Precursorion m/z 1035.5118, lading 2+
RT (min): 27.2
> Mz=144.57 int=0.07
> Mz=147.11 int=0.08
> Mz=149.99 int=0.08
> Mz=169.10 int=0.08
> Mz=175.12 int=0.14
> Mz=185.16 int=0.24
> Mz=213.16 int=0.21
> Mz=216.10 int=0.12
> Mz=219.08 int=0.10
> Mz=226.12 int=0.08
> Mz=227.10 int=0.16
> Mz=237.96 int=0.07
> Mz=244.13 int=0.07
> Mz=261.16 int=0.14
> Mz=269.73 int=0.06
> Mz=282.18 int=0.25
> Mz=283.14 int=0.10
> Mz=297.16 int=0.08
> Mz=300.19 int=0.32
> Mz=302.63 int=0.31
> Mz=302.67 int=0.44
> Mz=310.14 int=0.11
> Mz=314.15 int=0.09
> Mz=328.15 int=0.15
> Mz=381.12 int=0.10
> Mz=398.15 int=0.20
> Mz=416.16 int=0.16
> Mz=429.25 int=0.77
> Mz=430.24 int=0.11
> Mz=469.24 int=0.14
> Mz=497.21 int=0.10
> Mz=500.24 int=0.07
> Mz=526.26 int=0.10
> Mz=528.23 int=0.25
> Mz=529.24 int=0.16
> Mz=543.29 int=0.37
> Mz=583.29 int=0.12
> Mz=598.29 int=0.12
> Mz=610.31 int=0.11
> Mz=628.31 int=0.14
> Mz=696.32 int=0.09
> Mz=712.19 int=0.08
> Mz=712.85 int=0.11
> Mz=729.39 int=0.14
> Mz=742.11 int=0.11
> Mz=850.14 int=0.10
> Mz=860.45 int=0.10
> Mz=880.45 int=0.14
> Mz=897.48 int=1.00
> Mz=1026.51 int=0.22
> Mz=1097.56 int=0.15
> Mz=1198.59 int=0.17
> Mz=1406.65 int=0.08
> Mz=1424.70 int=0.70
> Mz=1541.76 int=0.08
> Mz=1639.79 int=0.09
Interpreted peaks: y1 147.11, PA internal 169.10, a2 185.16, b2 213.16, GGT internal 216.10, SM internal 219.08, PE internal 227.10, y2-NH3 244.13, y2 261.16, b3-H2O 282.18, NPA internal 283.14, b3 300.19, TPE-H2O internal 310.14, TPE internal 328.15, y4 429.25, PASVN internal 469.24, y5-NH3 526.26, PETAE internal 528.23, y5 543.29, b7-H2O 628.31, y14^2+ 712.85, y7 729.39, y9-NH3 880.45, y9 897.48, y10 1026.51, y11 1097.56, y12 1198.59, y14 1424.70, y17 1639.79
Interpretation: VLSMGGTPETAEPASVNPANK
Conf.: high, 99%
Elemental formula: C87H144N24O32S; Monoisotopic mass: 2069.0099 Da; Precursor mass error: -0.4 ppm; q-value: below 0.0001; From protein: CD36 class B scavenger receptor (A0A068Y9I8); Observed mass: 2069.009 Da; Order not fixed by the main ion series: V1-L2, G5-T7, P8-E9, P13-A14, S15-V16, P18-A19

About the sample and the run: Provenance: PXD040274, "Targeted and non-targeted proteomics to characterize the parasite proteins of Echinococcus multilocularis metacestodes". Material from Echinococcus multilocularis was analysed. Sample conditions: material: metacestode vesicle tissue; method: nanoLC C18, Q Exactive, data-dependent label-free. Enzymatic digestion was performed using trypsin. Ions fragmented via HCD.